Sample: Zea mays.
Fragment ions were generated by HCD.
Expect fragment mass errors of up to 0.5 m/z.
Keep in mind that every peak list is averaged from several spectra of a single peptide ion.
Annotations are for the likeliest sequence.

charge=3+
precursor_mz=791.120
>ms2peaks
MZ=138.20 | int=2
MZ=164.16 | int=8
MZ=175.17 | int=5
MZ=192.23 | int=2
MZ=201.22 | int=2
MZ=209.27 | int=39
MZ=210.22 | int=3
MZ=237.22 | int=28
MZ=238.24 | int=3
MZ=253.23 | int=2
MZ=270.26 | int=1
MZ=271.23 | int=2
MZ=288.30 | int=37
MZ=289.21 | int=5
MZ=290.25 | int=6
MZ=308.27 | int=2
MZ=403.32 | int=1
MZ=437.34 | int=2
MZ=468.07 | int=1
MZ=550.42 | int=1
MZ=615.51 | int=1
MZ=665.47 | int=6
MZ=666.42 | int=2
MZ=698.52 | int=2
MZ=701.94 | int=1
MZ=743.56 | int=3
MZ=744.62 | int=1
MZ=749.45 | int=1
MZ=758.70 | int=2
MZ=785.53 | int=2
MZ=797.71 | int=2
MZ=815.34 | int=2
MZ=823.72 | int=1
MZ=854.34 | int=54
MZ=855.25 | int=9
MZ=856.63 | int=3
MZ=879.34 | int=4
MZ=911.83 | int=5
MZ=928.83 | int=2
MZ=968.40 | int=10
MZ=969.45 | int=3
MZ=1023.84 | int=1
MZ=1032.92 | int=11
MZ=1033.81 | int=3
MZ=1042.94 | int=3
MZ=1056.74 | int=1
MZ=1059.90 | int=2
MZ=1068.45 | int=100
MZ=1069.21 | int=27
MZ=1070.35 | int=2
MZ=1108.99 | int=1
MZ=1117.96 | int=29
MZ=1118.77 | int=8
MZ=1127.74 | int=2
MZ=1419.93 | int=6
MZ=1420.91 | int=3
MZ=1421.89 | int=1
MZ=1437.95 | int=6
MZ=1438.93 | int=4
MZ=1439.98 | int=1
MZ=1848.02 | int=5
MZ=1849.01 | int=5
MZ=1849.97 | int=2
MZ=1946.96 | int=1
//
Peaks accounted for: 175.17 is y1 +R, 288.30 is y2 +L, 403.32 is y3 +D, 615.51 is y5 +VI, 743.56 is y6 +Q, 856.63 is y7 +L, 1056.74 is y9 +SL, 1437.95 is y14, 797.71 is y15++ +R, 854.34 is y16++ +L, 911.83 is y17++ +D, 968.40 is y18++ +L, 1032.92 is y19++ +E, 1068.45 is y20++ +A, 1117.96 is y21++ +V, 237.22 is b2 +HV, 308.27 is b3 +A, 437.34 is b4 +E, 550.42 is b5 +L, 665.47 is b6 +D, 758.70 is b15++, 815.34 is b16++ +L, 879.34 is b17++ +Q, 1042.94 is b20++ +VID, 1419.93 is y14-H2O, 290.25 is b3-H2O, 209.27 is a2, 785.53 is precursor-H2O+++, 666.42 is b6 isotope, 744.62 is y6 isotope, 1438.93 is y14 isotope
Peptide call: HVAELDLRPGGVASLLQVIDLR
Confidence in the match: confident, 99%
Competing matches: nothing close
Mods: none | Share of listed intensity explained: 77% | Order not shown by the fragments: P9-A13, S14-L15, V18-I19